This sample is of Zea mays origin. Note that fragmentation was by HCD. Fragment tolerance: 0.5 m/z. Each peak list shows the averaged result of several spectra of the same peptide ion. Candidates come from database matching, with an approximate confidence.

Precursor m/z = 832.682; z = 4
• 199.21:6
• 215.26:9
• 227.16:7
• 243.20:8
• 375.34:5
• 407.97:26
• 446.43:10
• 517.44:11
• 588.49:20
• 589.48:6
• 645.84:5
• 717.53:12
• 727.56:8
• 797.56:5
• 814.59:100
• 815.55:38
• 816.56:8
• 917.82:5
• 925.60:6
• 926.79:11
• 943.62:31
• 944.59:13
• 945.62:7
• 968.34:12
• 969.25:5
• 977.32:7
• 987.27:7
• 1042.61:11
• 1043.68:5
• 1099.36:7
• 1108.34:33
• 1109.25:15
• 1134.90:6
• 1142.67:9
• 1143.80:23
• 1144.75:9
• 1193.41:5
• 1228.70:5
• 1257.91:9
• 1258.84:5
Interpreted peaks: 215.26 is a2, 243.20 is b2, 375.34 is y3, 407.97 is y8++, 446.43 is y4, 517.44 is y5, 588.49 is y6, 589.48 is y6 isotope, 717.53 is y7, 797.56 is y8-NH3, 814.59 is y8, 815.55 is y8 isotope, 917.82 is b17-H2O++, 925.60 is y9-H2O, 926.79 is b17++, 943.62 is y9, 944.59 is y9 isotope, 968.34 is b18-H2O++, 977.32 is b18++, 1042.61 is y10, 1043.68 is y10 isotope, 1099.36 is b20-H2O++, 1108.34 is b20++, 1134.90 is b21-H2O++, 1142.67 is b10, 1143.80 is b21++, 1193.41 is b22++, 1228.70 is y12, 1257.91 is b23++
Candidate sequences: {"ELVETLGREDKPSVLANTFDAVEPEAAASLR": "99%"}
Chemical formula: C144H235N39O51
Share of listed intensity explained: 85%
Cleavages seen: 14 of 30
Stretches of unproven order: E1-L2, V3-D10, K11-N17, S29-R31